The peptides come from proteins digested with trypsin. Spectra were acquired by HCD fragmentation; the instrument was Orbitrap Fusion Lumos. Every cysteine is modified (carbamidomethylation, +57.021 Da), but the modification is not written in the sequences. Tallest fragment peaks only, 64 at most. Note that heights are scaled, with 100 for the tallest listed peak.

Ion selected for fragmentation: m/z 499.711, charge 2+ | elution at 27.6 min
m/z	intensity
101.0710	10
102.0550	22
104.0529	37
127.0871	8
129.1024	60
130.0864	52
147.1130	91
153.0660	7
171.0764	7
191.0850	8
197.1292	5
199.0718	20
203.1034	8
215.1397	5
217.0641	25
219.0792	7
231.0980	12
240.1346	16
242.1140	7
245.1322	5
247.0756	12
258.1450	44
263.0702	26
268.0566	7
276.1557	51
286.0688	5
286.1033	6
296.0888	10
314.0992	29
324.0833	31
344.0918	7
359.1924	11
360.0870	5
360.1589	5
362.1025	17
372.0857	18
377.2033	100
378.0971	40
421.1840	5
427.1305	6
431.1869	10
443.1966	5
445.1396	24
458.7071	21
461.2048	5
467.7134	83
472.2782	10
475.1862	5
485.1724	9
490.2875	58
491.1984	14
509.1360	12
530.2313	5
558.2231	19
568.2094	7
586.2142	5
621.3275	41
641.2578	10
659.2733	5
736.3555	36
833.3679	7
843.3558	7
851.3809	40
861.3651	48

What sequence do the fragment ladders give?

The uncharged mass of the precursor at m/z 499.711 (2+) is 997.407 Da.

y ions read from the C-terminal end; the starting point is water plus a proton (19.018):
y1 147.1130: +128.0952 = K
y2 276.1557: +129.0427 = E
y3 377.2033: +101.0476 = T
y4 490.2875: +113.0842 = L/I
y5 621.3275: +131.0400 = M
y6 736.3555: +115.0280 = D
y7 851.3809: +115.0254 = D
From the final y ion to the whole peptide (MH+): 147.03 = M(+15.99)

b series | from N-terminus | start H+ (1.007):
b2 263.0702: +262.0629 = a gap that could be D + M(+15.99), or M + M
b3 378.0971: +115.0269 = D
b4 509.1360: +131.0389 = M

The matched peptide is M(+15.99)DDMLTEK, calculated mass 997.410 Da. The ladders do not distinguish L from I.

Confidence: high
Marked peaks: 102.0550 imm. E, 104.0529 imm. M, 129.1024 y1-18, 130.0864 y1-17, 147.1130 y1, 197.1292 int(LT-18), 199.0718 b2-64, 203.1034 int(TE-28), 215.1397 int(LT), 219.0792 int(DM-28), 231.0980 int(TE), 245.1322 int(ML), 247.0756 int(DM), 258.1450 y2-18, 263.0702 b2, 276.1557 y2, 314.0992 b3-64, 359.1924 y3-18, 360.0870 b3-18, 360.1589 int(DML), 362.1025 int(DDM), 377.2033 y3, 378.0971 b3, 445.1396 b4-64, 461.2048 int(DMLT), 467.7134 parent-64^2, 472.2782 y4-18, 475.1862 int(DDML), 490.2875 y4, 491.1984 parent-17^2, 509.1360 b4, 558.2231 b5-64, 621.3275 y5, 659.2733 b6-64, 736.3555 y6, 833.3679 y7-18, 851.3809 y7